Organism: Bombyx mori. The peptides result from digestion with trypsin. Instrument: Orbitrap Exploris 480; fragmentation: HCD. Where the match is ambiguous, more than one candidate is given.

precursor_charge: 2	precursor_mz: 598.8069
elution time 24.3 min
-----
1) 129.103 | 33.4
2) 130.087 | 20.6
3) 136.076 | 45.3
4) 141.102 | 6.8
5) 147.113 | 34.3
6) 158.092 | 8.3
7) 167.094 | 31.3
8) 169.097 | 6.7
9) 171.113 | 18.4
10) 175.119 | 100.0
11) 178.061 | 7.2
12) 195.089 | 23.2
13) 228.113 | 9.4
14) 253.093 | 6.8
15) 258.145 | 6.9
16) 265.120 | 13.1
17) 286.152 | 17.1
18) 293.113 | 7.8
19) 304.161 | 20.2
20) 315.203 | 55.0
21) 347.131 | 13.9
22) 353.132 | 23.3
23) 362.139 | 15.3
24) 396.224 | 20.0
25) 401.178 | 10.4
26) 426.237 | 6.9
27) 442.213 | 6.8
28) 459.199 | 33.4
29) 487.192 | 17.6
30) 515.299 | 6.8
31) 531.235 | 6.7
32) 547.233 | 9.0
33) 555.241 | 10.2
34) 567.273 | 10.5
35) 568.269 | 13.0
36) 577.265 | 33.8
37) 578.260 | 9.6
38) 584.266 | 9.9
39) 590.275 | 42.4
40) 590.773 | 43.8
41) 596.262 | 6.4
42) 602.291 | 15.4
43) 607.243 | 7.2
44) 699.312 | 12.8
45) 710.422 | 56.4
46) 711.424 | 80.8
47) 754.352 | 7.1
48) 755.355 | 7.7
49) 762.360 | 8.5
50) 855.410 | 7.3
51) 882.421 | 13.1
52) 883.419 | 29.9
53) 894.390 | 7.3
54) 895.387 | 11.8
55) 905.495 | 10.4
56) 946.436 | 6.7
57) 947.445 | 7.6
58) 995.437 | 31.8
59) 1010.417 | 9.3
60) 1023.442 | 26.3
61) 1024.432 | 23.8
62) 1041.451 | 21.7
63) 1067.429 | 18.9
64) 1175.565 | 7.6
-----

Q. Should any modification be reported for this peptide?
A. Nope.

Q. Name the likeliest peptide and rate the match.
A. YEGHPVAQPAK
Certainty: confident, 99%
Next best: none

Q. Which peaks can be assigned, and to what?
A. 147.113 y1, 315.203 y3, 710.422 y7, 293.113 b2, 487.192 b4, 754.352 b7, 882.421 b8, 129.103 y1-H2O, 130.087 y1-NH3, 426.237 y4-NH3, 265.120 a2, 459.199 a4, 396.224 int(PVAQ), 136.076 Y immonium

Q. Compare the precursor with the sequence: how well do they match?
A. Calculated m/z: 598.8066; error: +0.6 ppm.

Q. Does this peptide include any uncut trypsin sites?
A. No, none.

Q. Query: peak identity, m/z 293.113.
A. Peak at m/z 293.113, assigned b2: the first 2 residues (YE), charge 1+.

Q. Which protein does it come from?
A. Putative cuticle protein (BmorCPR76, C0H6R8), residues 95 to 105; number of other genes with the same peptide: 2.